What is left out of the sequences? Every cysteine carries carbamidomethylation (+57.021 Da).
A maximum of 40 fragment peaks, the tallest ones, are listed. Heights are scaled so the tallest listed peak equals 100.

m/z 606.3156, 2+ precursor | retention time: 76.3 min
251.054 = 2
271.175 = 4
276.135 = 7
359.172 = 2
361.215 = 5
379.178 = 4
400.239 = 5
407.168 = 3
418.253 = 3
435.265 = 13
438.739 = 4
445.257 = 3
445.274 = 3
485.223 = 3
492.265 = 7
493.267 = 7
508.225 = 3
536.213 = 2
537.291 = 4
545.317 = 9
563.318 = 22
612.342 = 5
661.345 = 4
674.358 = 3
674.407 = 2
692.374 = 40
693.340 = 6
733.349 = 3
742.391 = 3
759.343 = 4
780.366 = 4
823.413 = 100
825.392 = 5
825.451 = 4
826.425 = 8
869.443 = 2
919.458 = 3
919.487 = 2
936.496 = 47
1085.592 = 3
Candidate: GAFIMEQFLR
Certainty: probable
Error: -0.2 ppm; Intensity explained: 63%; Source protein: HD domain-containing protein (SAMN05444388_12514, A0A1M5W8M0); Species: Flavobacterium johnsoniae; Precursor neutral mass: 1210.617 Da
Ions assigned:
| m/z | ion |
|---|---|
| 435.265 | y3 |
| 692.374 | y5 |
| 823.413 | y6 |
| 936.496 | y7 |
| 276.135 | b3 |
| 271.175 | y2-NH3 |
| 545.317 | y4-H2O |
| 674.358 | y5-H2O |
| 919.458 | y7-NH3 |
| 759.343 | b7-H2O |

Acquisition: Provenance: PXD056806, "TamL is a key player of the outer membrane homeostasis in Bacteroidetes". The sample was prepared from Flavobacterium johnsoniae. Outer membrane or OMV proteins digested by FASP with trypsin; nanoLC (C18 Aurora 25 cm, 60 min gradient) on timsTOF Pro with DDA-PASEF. Recorded for this sample: medium: CYE medium. For digestion, trypsin was used. MS/MS acquired on timsTOF Pro.